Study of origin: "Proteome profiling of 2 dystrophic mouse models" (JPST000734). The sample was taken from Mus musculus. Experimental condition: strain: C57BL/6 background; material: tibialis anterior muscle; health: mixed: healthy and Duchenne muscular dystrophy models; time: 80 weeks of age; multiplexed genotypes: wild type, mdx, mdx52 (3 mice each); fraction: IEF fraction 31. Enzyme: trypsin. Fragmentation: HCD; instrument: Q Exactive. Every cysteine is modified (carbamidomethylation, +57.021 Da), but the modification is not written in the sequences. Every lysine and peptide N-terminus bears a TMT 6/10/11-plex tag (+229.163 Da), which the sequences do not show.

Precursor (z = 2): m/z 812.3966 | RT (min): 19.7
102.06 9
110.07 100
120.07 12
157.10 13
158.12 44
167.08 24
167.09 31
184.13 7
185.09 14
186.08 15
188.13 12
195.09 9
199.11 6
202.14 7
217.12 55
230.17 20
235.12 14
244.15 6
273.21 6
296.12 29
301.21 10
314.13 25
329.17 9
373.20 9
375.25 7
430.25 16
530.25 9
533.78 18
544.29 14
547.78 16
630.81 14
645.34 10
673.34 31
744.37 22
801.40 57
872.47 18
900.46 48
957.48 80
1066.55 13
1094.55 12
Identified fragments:
y1-18: 102.06
imm(H): 110.07
y1: 120.07
internal GV: 157.10
internal PS-18: 167.08
internal GH-28: 167.09
internal PS: 185.09
internal GH: 195.09
y2-18: 199.11
y2: 217.12
tag ion: 230.17
internal HP: 235.12
a1: 273.21
internal PSE-18: 296.12
b1: 301.21
internal PSE: 314.13
b2: 430.25
y5: 530.25
b3: 544.29
b9^2+: 547.78
b11-18^2+: 630.81
a4: 645.34
b4: 673.34
b5: 744.37
b6: 801.40
a7: 872.47
b7: 900.46
b8: 957.48
a9: 1066.55
b9: 1094.55
Putative IDs:
1) AENEAGVGHPSEPT: 0.99
Molecular formula: C65[13C]4H107N18[15N]O26
Theoretical neutral mass: 1622.7739 Da
Precursor mass error: +2.9 ppm
Share of listed intensity explained: 85%
Bond coverage: 11 of 13
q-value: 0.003
Source protein: Titin (Ttn, A2ASS6)
Species: Mus musculus
Neutral mass: 1622.779 Da
Termini: one end was not made by the enzyme
Order taken from the database: P10-E12